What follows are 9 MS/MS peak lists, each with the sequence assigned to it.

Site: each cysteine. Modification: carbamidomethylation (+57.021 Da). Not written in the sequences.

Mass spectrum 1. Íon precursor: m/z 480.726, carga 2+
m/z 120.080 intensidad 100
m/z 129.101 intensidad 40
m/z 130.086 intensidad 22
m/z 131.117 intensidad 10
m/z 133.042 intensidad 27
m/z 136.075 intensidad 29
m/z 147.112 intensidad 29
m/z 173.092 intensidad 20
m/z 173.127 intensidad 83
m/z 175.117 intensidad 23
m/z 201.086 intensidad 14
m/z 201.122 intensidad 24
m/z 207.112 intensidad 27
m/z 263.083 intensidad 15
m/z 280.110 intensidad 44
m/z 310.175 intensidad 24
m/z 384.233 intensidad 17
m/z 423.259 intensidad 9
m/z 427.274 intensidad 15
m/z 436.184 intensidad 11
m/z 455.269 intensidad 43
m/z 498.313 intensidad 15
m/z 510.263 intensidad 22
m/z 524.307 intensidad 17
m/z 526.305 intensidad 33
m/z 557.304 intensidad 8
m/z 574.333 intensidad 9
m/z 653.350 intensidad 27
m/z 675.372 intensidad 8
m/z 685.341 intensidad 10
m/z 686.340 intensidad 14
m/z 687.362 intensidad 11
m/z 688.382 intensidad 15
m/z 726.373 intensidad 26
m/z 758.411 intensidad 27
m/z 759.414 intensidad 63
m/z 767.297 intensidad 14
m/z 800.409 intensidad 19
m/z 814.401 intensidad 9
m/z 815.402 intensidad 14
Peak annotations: 147.112: y(1), 310.175: y(2), 423.259: y(3), 524.307: y(4), 653.350: y(5), 800.409: y(6), 129.101: y(1)-H2O, 130.086: y(1)-NH3, 133.042: a(1), 280.110: a(2), 120.080: immonium F, 136.075: immonium Y
Candidates:
#1 CFETLYK [high, 99%]
Modifications: only the fixed ones | Formula: C44H65N9O13S | Calculated monoisotopic mass: 959.4423 Da | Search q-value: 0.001

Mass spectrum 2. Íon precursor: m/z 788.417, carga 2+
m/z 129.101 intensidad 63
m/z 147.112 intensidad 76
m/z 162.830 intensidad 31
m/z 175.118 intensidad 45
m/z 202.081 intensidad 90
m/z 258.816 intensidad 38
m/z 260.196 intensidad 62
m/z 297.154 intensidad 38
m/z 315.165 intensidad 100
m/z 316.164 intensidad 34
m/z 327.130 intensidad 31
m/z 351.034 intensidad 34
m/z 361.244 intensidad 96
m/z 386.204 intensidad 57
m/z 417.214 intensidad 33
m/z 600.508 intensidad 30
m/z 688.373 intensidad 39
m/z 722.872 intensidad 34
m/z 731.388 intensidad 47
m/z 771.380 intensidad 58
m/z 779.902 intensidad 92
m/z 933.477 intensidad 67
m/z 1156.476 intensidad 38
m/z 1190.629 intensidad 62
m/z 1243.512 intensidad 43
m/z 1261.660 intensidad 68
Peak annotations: 147.112: y(1), 260.196: y(2), 361.244: y(3), 933.477: y(8), 1190.629: y(10), 1261.660: y(11), 731.388: y(13)++, 202.081: b(2), 315.165: b(3), 386.204: b(4), 129.101: y(1)-H2O, 722.872: y(13)-NH3++, 297.154: b(3)-H2O, 779.902: prec-NH3++
Candidates:
#1 NSLAEKENETVTLK [high, 99%]
Modifications: none | Formula: C66H114N18O26 | Calculated monoisotopic mass: 1574.8152 Da | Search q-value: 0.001

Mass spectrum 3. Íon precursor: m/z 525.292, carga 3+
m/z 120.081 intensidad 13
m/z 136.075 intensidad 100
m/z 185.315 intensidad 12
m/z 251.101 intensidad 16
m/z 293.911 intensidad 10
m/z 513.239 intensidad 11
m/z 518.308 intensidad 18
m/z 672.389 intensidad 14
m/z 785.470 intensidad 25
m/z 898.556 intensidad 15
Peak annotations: 672.389: y(6), 785.470: y(7), 898.556: y(8), 518.308: y(9)++, 251.101: a(2), 120.081: immonium F, 136.075: immonium Y
Candidates:
#1 YDIFHLISPELVK [fairly high, 90%]
Modifications: none | Formula: C76H116N16O20 | Calculated monoisotopic mass: 1572.8552 Da | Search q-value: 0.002

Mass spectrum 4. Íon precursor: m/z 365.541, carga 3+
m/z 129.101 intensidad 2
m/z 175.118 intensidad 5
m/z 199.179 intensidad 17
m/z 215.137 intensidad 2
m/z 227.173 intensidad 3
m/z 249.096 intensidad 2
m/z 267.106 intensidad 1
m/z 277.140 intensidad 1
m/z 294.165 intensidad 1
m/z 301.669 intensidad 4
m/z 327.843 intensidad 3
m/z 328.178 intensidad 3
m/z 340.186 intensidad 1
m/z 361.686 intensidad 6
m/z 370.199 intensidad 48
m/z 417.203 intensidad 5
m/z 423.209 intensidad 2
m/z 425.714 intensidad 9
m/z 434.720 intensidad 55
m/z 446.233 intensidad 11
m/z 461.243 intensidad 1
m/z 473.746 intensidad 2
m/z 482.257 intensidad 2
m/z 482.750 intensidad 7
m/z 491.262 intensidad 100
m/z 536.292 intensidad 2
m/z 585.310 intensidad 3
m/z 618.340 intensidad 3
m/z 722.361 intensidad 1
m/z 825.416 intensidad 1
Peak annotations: 175.118: y(1), 446.233: y(4), 301.669: y(5)++, 370.199: y(6)++, 434.720: y(7)++, 491.262: y(8)++, 327.843: y(8)+++, 227.173: b(2), 585.310: y(5)-NH3, 722.361: y(6)-NH3, 361.686: y(6)-NH3++, 425.714: y(7)-H2O++, 482.257: y(8)-H2O++, 482.750: y(8)-NH3++, 199.179: a(2), 249.096: internal EH-H2O, 267.106: internal EH, 294.165: internal HR, 423.209: internal EHR, 536.292: internal LEHR, 328.178: y(8)+++ iso1
Candidates:
#1 ILEHRPSSR [high, 99%]
Modifications: none | Formula: C46H79N17O14 | Calculated monoisotopic mass: 1093.5992 Da | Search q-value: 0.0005

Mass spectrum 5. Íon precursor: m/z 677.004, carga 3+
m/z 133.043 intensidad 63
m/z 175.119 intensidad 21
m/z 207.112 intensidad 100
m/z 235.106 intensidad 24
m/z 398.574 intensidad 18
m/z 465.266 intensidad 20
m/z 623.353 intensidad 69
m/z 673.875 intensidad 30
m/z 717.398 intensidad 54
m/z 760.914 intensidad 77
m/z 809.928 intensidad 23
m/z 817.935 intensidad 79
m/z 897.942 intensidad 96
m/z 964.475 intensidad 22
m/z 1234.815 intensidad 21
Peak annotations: 175.119: y(1), 623.353: y(10)++, 673.875: y(11)++, 717.398: y(12)++, 760.914: y(13)++, 817.935: y(14)++, 897.942: y(15)++, 235.106: b(2), 207.112: a(2), 133.043: immonium C(cam)
Candidates:
#1 SFCNSSTPFEIFRPALR [fairly high, 90%]
Modifications: only the fixed ones | Formula: C91H137N25O26S | Calculated monoisotopic mass: 2027.9887 Da | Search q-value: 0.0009

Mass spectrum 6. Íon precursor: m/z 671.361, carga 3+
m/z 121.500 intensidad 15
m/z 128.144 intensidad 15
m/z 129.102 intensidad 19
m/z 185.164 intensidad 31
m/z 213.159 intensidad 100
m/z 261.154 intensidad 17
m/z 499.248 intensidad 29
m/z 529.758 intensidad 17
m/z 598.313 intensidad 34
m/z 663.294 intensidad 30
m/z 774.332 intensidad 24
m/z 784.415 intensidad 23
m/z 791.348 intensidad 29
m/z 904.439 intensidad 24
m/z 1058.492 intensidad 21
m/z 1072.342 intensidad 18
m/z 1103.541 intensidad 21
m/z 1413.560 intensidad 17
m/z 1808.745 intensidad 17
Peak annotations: 261.154: y(2), 663.294: y(6), 791.348: y(7), 904.439: y(8), 1103.541: y(10), 213.159: b(2), 129.102: y(1)-H2O, 774.332: y(7)-NH3, 185.164: a(2), 499.248: internal PSTNV
Candidates:
#1 VLVPSTNVVAQLQDDATNK [fairly high, 90%]
Modifications: none | Formula: C86H146N24O31 | Calculated monoisotopic mass: 2011.0586 Da | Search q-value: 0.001

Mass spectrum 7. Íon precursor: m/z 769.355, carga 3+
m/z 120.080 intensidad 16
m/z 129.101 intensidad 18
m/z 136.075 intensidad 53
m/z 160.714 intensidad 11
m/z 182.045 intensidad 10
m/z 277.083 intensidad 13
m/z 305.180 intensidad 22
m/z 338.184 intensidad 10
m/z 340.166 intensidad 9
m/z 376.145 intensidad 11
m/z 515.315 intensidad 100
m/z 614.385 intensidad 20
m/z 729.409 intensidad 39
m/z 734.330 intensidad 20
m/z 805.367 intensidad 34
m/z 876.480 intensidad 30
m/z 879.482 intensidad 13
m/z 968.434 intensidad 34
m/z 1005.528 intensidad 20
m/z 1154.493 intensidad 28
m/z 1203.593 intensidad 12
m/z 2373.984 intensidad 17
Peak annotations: 305.180: y(3), 515.315: y(5), 614.385: y(6), 729.409: y(7), 876.480: y(8), 1005.528: y(9), 734.330: b(6), 805.367: b(7), 968.434: b(8), 1154.493: b(10), 129.101: y(1)-H2O, 277.083: internal M[Oxidation]E, 376.145: internal PYD, 120.080: immonium F, 136.075: immonium Y
Candidates:
#1 KTEPYDAYADM[Oxidation]EFDVPIGTK [high, 99%]
Modifications: oxidation on M11 | Formula: C103H152N22O36S | Calculated monoisotopic mass: 2305.0460 Da | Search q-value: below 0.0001

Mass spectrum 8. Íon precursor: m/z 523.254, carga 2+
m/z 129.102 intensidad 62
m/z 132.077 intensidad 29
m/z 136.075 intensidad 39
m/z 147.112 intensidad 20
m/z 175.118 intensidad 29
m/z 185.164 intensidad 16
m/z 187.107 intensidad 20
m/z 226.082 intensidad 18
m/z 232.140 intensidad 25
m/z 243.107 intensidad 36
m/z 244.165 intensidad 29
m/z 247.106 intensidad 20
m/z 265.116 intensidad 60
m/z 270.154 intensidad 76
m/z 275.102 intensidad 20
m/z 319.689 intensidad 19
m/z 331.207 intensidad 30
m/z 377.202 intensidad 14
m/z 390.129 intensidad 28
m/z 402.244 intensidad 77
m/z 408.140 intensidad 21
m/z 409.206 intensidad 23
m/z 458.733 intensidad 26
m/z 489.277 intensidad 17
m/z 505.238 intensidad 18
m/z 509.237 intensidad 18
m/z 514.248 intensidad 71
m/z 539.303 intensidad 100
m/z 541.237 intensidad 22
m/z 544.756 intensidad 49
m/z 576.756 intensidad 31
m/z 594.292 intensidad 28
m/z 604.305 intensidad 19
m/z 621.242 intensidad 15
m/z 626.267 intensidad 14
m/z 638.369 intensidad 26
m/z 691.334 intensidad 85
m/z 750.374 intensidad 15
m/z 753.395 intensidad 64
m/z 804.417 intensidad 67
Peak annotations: 175.118: y(1), 232.140: y(2), 331.207: y(3), 402.244: y(4), 539.303: y(5), 270.154: y(5)++, 638.369: y(6), 319.689: y(6)++, 753.395: y(7), 377.202: y(7)++, 458.733: y(8)++, 408.140: b(3), 275.102: b(2)-H2O, 390.129: b(3)-H2O, 265.116: a(2), 514.248: prec-H2O++, 136.075: immonium Y
Candidates:
#1 EYDVHAVGR [high, 99%]
Modifications: none | Formula: C45H68N14O15 | Calculated monoisotopic mass: 1044.4989 Da | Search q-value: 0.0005

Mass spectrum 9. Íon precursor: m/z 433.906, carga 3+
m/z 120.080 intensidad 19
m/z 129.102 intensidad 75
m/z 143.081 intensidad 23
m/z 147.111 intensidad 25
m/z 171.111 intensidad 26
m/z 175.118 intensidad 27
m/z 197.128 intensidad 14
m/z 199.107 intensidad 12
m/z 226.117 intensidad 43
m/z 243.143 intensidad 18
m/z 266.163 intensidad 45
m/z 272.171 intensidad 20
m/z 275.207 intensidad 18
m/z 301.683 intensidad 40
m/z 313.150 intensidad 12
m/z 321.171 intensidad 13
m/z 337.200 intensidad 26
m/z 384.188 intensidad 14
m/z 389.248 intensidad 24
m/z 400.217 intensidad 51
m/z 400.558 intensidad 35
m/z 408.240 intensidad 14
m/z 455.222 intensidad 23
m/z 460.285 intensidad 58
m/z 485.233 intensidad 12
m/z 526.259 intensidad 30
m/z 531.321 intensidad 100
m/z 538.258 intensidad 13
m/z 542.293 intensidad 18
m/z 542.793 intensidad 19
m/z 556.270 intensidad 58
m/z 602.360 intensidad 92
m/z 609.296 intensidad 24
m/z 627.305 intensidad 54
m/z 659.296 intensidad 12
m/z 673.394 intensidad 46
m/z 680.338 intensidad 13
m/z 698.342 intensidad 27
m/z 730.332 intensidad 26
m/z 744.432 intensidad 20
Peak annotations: 147.111: y(1), 275.207: y(2), 389.248: y(3), 460.285: y(4), 531.321: y(5), 266.163: y(5)++, 602.360: y(6), 301.683: y(6)++, 673.394: y(7), 337.200: y(7)++, 744.432: y(8), 408.240: y(9)++, 199.107: b(2), 485.233: b(5), 556.270: b(6), 627.305: b(7), 698.342: b(8), 129.102: y(1)-H2O, 542.293: y(12)-H2O++, 542.793: y(12)-NH3++, 538.258: b(6)-H2O, 609.296: b(7)-H2O, 680.338: b(8)-H2O, 171.111: a(2), 143.081: internal AA, 226.117: internal PQ, 243.143: internal NK, 313.150: internal PQS, 384.188: internal PQSA, 455.222: internal PQSAA, 526.259: internal PQSAAA
Candidates:
#1 TPQSAAAAAAANKK [high, 98%]
Modifications: none | Formula: C54H94N18O19 | Calculated monoisotopic mass: 1298.6943 Da | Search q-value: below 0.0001

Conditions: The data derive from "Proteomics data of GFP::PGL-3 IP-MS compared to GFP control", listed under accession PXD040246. The origin of the sample is Caenorhabditis elegans. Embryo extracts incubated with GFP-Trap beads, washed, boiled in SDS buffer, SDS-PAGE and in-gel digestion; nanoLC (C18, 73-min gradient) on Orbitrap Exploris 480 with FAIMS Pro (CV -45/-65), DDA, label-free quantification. Recorded for this sample: material: embryos; treatment: heat stress (26 °C); extract: GFP-Trap immunoprecipitation. Enzyme: trypsin. Spectra from Orbitrap Exploris 480, fragmentation method HCD.